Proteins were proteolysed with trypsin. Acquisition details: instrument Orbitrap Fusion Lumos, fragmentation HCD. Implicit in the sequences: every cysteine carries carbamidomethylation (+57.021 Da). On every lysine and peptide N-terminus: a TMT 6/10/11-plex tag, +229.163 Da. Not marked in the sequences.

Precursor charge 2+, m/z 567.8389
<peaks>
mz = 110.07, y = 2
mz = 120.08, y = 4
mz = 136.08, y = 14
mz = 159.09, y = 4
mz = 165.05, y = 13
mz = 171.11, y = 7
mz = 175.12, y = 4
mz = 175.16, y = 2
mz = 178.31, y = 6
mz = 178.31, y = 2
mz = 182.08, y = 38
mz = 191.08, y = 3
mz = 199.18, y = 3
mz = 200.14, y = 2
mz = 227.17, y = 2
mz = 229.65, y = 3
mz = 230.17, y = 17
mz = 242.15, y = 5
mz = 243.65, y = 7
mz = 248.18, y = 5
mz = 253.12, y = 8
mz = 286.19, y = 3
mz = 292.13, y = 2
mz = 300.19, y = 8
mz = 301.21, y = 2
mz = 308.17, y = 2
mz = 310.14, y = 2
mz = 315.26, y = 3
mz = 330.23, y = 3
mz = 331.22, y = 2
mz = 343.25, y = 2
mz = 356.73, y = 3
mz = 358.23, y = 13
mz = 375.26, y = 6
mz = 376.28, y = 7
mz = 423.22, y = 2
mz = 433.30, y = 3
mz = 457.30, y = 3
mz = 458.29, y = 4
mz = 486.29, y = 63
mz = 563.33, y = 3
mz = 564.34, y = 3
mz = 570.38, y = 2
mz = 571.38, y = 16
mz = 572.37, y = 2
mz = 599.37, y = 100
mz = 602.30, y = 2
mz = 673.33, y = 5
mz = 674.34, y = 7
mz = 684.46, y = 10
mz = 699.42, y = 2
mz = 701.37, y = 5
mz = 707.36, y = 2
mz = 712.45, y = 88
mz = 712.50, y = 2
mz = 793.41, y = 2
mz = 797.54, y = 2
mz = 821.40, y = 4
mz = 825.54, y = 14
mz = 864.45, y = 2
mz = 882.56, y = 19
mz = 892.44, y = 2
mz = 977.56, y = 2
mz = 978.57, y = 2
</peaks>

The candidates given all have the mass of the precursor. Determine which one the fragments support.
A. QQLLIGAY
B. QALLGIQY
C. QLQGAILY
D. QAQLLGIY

Result: A, QQLLIGAY.

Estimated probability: 99%
Fragment annotation: 599.37 -> b3; 712.45 -> b4; 486.29 -> b2; 182.08 -> y1; 882.56 -> b6; 230.17 -> whole tag; 571.38 -> a3; 825.54 -> b5; 136.08 -> imm Y; 358.23 -> b1; 684.46 -> a4; 253.12 -> y2; 171.11 -> int. IG; 242.15 -> int. QL; 458.29 -> a2; 330.23 -> a1; 199.18 -> int. LL-CO; 797.54 -> a5; 292.13 -> y3-H2O; 227.17 -> int. LL; 310.14 -> y3; 423.22 -> y4